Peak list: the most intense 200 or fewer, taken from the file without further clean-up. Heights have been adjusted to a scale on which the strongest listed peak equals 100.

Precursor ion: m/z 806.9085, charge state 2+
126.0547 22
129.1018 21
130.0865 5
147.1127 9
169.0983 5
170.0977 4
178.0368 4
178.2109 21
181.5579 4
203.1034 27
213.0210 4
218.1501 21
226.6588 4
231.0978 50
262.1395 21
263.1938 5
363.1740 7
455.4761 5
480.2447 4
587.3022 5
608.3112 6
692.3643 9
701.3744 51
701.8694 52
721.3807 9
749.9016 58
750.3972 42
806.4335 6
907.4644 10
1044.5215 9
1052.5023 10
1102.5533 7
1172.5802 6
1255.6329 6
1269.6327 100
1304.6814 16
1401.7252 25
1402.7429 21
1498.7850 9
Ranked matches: {"TELPAGHWLQFDAK": "very strong"}
Mods: none
Chemical formula: C75H109N19O21
Calculated monoisotopic mass: 1611.8045 Da
Explained intensity: 41%
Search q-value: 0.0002
Neutral mass: 1611.802 Da
Order not shown by the fragments: T1-E2, A5-G6, F11-D12
Annotation: 129.10: y1-H2O, 130.09: y1-NH3, 147.11: y1, 169.10: PA internal, 203.10: a2, 218.15: y2, 231.10: b2, 363.17: PAGH internal, 480.24: y4, 608.31: y5, 721.38: y6, 907.46: y7, 1044.52: y8, 1172.58: y10, 1269.63: y11

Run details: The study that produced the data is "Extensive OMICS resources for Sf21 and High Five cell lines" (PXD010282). Species listed for the study: Spodoptera frugiperda and Trichoplusia ni. Experimental condition: strain: High Five; material: cells; extract: tryptic peptides, high pH reversed-phase prefractionated; method: MaxQuant Andromeda peak list, HCD FTMS. The peptides come from proteins digested with trypsin. Fragments with a clear isotope pattern were recalculated as singly charged ions.